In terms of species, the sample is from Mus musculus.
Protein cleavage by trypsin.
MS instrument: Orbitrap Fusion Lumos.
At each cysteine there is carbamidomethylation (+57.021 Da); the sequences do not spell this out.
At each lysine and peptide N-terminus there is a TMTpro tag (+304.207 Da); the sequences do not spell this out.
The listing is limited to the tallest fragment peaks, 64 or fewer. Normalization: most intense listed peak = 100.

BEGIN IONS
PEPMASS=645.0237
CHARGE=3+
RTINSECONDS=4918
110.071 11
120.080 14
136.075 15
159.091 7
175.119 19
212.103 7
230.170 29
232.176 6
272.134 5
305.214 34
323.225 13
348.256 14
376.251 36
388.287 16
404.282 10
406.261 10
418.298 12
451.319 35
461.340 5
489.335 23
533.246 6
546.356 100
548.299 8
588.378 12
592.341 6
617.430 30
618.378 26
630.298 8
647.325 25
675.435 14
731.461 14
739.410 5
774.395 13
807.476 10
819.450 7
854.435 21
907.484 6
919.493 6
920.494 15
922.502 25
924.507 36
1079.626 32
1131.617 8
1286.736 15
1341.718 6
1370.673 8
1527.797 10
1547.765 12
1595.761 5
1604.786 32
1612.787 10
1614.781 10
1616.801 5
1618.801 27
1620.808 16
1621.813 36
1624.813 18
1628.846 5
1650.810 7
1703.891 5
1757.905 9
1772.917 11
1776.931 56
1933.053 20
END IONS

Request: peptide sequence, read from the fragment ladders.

The precursor m/z of 645.0237 at charge 3+ translates to a neutral mass of 1932.049 Da.

y series | from C-terminus | start H2O + H+ (19.018):
y1 175.119: +156.101 = R
y? 647.325: +472.206 = a stretch that the mass alone does not identify
y? 1079.626: +432.301 = K(+304.21)
y? 1341.718: +262.092 = a mass that would fit D + F, or M + M
y? 1527.797: +186.079 = W
Last y ion to MH+: 405.26 = T with the terminal +304.21

b ions read from the N-terminal end; the starting point is a proton (1.007):
b1 406.261: +405.254 = T with the terminal +304.21
b2 592.341: +186.080 = W
b3 739.410: +147.069 = F
b4 854.435: +115.025 = D
b5 1286.736: +432.301 = K(+304.21)

Reading, N- to C-terminus: TWFDK[472.206]R (unresolved stretches are given as masses).

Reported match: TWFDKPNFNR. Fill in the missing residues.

PNFN weighs 472.207, for the gap of 472.206.
Peptide mass: 1932.050 Da (calculated).

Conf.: 0.99
Annotation:
imm F: 120.080
imm W: 159.091
y1: 175.119
y2-NH3: 272.134
tag ion: 305.214
b1: 406.261
y4-NH3: 533.246
b2: 592.341
y5-NH3: 630.298
y5: 647.325
b3: 739.410
b4: 854.435
y6: 1079.626
b5: 1286.736
y8: 1341.718
y9: 1527.797
p: 1933.053